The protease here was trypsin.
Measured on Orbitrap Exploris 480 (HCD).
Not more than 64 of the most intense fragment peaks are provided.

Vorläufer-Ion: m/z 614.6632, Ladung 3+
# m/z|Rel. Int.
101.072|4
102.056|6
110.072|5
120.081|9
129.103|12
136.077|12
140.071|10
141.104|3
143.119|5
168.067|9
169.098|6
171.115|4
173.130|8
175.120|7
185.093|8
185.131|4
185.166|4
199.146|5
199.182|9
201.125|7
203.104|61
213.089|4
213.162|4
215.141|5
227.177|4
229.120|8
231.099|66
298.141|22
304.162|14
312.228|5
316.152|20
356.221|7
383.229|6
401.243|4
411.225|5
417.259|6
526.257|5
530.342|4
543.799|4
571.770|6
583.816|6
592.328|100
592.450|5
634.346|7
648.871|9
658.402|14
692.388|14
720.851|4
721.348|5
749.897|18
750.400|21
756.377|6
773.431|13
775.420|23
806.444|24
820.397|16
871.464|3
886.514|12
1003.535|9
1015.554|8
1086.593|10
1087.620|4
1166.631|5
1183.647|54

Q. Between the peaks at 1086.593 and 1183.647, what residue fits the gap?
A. The gap amounts to 97.054; the matching residue is proline (P) at residue mass 97.053.

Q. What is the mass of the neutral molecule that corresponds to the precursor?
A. In daltons, 1840.968, from (m/z − 1.00728) × 3.

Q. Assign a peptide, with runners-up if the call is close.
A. TEIDSLPAELDQINRK
Estimated confidence: 99%
Other candidates: none found

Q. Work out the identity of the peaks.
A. 592.33 -> y10++; 231.10 -> b2+; 203.10 -> a2+; 1183.65 -> y10+; 806.44 -> y14++; 298.14 -> internal PAE; 750.40 -> y13++ isotope; 316.15 -> internal IDS; 749.90 -> y13++; 692.39 -> y12++; 658.40 -> y5+; 773.43 -> y6+; 129.10 -> y1-H2O+; 886.51 -> y7+; 1086.59 -> y9+; 648.87 -> y11++; 173.13 -> internal SL-CO; 1015.55 -> y8+; 229.12 -> internal ID; 201.13 -> internal SL; 417.26 -> y3+; 756.38 -> b7+; 102.06 -> immonium E; 583.82 -> y10-NH3++; 169.10 -> internal PA; 411.23 -> internal LPAE; 1166.63 -> y10-NH3+; 530.34 -> y4+; 101.07 -> immonium Q; 543.80 -> y9++; 213.09 -> b2-H2O+; 141.10 -> internal PA-CO

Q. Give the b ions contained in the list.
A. b2 and b7.